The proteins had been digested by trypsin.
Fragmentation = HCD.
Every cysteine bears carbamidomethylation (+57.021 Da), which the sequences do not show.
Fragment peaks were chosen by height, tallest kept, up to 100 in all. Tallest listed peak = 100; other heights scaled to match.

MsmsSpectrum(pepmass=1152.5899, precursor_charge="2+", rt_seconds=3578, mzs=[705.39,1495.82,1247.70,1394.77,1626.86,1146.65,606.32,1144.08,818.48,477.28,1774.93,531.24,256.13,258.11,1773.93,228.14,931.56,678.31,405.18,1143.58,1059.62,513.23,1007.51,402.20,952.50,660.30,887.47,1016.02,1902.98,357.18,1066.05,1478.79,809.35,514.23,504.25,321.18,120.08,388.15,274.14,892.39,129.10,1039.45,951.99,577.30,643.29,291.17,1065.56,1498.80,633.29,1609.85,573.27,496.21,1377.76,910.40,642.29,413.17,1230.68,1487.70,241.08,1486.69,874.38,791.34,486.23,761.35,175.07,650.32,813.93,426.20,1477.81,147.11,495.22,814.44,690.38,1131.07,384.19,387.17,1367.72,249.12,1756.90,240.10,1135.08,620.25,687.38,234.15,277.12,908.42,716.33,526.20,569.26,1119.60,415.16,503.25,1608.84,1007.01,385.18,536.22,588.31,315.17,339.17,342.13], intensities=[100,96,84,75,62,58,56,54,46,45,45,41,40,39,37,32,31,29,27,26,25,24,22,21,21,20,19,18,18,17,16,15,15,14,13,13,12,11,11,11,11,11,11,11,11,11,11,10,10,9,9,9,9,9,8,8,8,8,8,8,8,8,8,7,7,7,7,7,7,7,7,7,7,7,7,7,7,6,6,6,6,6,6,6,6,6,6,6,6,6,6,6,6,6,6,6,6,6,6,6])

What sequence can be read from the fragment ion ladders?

Given a precursor m/z of 1152.5899 and a charge of 2+, the neutral mass equals 2303.165 Da.

y ladder, starting at 19.018 for water plus a proton, read from the C-terminus:
y1 147.11: +128.09 = K
y2 234.15: +87.04 = S
y3 321.18: +87.03 = S
y4 477.28: +156.10 = R
y5 606.32: +129.04 = E
y6 705.39: +99.07 = V
y7 818.48: +113.09 = L/I
y8 931.56: +113.08 = L/I
y9 1059.62: +128.06 = Q
y10 1146.65: +87.03 = S
y11 1247.70: +101.05 = T
y12 1394.77: +147.07 = F
y13 1495.82: +101.05 = T
y14 1626.86: +131.04 = M
y15 1773.93: +147.07 = F
y16 1902.98: +129.05 = E
Mass difference, last y ion to MH+: 401.19 = a gap that this step does not resolve

From a start of one proton (1.007), the b ions read from the N-terminal end:
b2 175.07: +174.06 = a gap consistent with S + S
b3 274.14: +99.07 = V
b4 402.20: +128.06 = Q
b5 531.24: +129.04 = E
b6 678.31: +147.07 = F
b7 809.35: +131.04 = M
b8 910.40: +101.05 = T
b 1486.69: +576.29 = a gap that this step does not resolve

Partial sequence: [174.06]VQEFMTFTSQLLVERSSK. Each L may be isoleucine.

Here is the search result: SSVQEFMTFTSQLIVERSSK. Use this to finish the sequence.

- SS: calculated 174.064, observed 174.06
Calculated mass 2303.147 Da; observed 2303.165 Da.

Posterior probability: 0.99
Fragment assignments: imm(F) = 120.08 | y(1)-H2O+ = 129.10 | y(1)+ = 147.11 | b(2)+ = 175.07 | int(VQ) = 228.14 | y(2)+ = 234.15 | int(QE-H2O) = 240.10 | int(TF) = 249.12 | b(3)-H2O+ = 256.13 | int(QE) = 258.11 | b(3)+ = 274.14 | int(EF) = 277.12 | int(SVQ) = 315.17 | y(3)+ = 321.18 | int(VQE-H2O) = 339.17 | int(VQE) = 357.18 | b(4)-H2O+ = 384.19 | b(4)-NH3+ = 385.18 | int(QEF-H2O) = 387.17 | b(4)+ = 402.20 | int(QEF) = 405.18 | y(4)+ = 477.28 | a(5)+ = 503.25 | int(VQEF) = 504.25 | b(5)-H2O+ = 513.23 | b(5)+ = 531.24 | int(QEFM) = 536.22 | y(5)-H2O+ = 588.31 | y(5)+ = 606.32 | a(6)+ = 650.32 | b(6)-H2O+ = 660.30 | b(6)+ = 678.31 | y(6)-H2O+ = 687.38 | y(6)+ = 705.39 | b(7)-H2O+ = 791.34 | b(7)+ = 809.35 | y(14)++ = 813.93 | y(7)+ = 818.48 | y(15)++ = 887.47 | b(8)-H2O+ = 892.39 | b(8)+ = 910.40 | y(8)+ = 931.56 | y(16)++ = 951.99 | y(16)++ M+1 = 952.50 | y(17)-H2O++ = 1007.01 | y(17)-NH3++ = 1007.51 | y(17)++ = 1016.02 | y(9)+ = 1059.62 | y(18)++ = 1065.56 | y(18)++ M+1 = 1066.05 | prec-H2O++ = 1143.58 | prec-NH3++ = 1144.08 | y(10)+ = 1146.65 | y(11)-NH3+ = 1230.68 | y(11)+ = 1247.70 | y(12)+ = 1394.77 | y(13)-H2O+ = 1477.81 | y(13)-NH3+ = 1478.79 | b(13)+ = 1486.69 | b(13)+ M+1 = 1487.70 | y(13)+ = 1495.82 | y(14)-H2O+ = 1608.84 | y(14)-H2O+ M+1 = 1609.85 | y(14)+ = 1626.86 | y(15)-NH3+ = 1756.90 | y(15)+ = 1773.93 | y(15)+ M+1 = 1774.93 | y(16)+ = 1902.98